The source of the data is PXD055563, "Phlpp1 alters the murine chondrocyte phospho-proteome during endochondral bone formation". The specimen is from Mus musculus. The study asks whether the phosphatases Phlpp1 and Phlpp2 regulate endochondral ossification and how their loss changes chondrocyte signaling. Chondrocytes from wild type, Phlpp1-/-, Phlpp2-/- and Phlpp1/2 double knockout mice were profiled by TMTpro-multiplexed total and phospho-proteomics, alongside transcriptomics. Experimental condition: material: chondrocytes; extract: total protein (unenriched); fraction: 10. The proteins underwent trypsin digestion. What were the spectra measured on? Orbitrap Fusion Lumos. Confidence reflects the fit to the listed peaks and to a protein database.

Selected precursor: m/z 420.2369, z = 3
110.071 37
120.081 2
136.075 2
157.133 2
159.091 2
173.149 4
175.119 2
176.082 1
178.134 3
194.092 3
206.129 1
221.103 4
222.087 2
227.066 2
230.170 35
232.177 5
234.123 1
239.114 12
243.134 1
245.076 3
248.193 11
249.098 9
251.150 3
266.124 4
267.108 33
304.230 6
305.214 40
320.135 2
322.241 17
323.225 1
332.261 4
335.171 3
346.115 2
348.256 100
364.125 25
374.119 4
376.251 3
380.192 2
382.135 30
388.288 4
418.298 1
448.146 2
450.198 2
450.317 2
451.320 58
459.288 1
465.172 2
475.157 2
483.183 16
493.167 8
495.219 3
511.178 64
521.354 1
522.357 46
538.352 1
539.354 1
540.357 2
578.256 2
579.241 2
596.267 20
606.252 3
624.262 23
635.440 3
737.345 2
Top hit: [Acetyl]-MFRM[Oxidation]LAK[TMTpro]
Assignment confidence: about even, 60%
Alternatives: [Acetyl]-M[Oxidation]FRMLAK[TMTpro], about even, 40%
Positional isomers that this scan does not fully resolve.
Source protein: Alanine--glyoxylate aminotransferase (Agxt, O35423) | Location: 1-7 | Protein's organism: Mus musculus | Precursor neutral mass: 1257.689 Da
Annotation for the leading candidate:
ion	m/z
imm. F	120.081
cleaved tag	305.214
y1	451.320
y2	522.357
a4	596.267
b4-H2O	606.252
b4	624.262
y3	635.440
b5	737.345